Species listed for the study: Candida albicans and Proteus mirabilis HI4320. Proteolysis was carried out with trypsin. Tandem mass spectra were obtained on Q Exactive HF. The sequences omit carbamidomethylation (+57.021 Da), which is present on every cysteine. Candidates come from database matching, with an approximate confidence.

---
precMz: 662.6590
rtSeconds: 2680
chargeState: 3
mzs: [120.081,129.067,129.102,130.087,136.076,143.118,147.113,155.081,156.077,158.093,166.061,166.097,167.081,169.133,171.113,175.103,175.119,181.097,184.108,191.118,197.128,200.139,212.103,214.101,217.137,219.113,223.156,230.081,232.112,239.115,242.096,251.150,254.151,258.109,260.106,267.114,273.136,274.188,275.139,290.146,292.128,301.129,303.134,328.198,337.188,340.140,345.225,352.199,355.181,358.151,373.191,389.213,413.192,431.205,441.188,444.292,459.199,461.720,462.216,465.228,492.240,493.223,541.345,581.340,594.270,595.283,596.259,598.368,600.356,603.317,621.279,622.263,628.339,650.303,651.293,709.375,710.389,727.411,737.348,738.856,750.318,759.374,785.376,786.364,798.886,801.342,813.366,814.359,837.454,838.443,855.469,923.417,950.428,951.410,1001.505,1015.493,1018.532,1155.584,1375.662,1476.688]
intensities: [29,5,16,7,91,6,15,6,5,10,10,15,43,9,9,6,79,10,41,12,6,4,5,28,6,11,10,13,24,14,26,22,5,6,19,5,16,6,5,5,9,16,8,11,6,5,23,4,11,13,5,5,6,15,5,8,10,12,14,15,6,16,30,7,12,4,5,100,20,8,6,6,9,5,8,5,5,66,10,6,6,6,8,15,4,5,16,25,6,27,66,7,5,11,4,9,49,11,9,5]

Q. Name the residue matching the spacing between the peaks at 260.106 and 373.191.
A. Gap of 113.085 observed, consistent with residue mass 113.084 for leucine or isoleucine (L/I).

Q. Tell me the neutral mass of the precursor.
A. 1984.955 Da, calculated as (m/z − 1.00728) × 3.

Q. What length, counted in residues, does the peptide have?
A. Peptide length = 17 residues.

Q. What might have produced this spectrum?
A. QMLHTGYHYQEGPVAVR (99%)

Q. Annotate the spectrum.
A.
immonium Y: 136.076
internal-VA-CO: 143.118
internal-GP: 155.081
y1-NH3: 158.093
internal-PV-CO: 169.133
internal-VA: 171.113
y1: 175.119
internal-PV: 197.128
internal-LH-CO: 223.156
a2: 232.112
internal-HT: 239.115
b2-H2O: 242.096
internal-LH: 251.150
internal-GPV: 254.151
internal-QE: 258.109
b2: 260.106
internal-YH-CO: 273.136
y2: 274.188
internal-YQ: 292.128
internal-YH: 301.129
y3-NH3: 328.198
y3: 345.225
internal-LHT: 352.199
b3-H2O: 355.181
internal-GYH: 358.151
b3: 373.191
y4: 444.292
internal-HTGY: 459.199
b4-H2O: 492.240
b4-NH3: 493.223
y5: 541.345
y6-NH3: 581.340
b5-NH3: 594.270
y6: 598.368
b10-H2O(2+): 621.279
b6-H2O: 650.303
b6-NH3: 651.293
y7-NH3: 710.389
y7: 727.411
y14-NH3(2+): 798.886
b7-H2O: 813.366
b7-NH3: 814.359
y8-H2O: 837.454
y8-NH3: 838.443
y8: 855.469
b8-H2O: 950.428
b8-NH3: 951.410
y9-NH3: 1001.505
y9: 1018.532
y10: 1155.584

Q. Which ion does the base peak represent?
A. The peak at m/z 598.368 is assigned to y6, which represents the last 6 residues (GPVAVR), charge 1+.

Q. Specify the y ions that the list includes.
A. y1, y2, y3, y4, y5, y6, y7, y8, y9 and y10.

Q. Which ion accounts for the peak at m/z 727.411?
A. The peak at m/z 727.411 comes from y7, that is, the last 7 residues (EGPVAVR), charge 1+.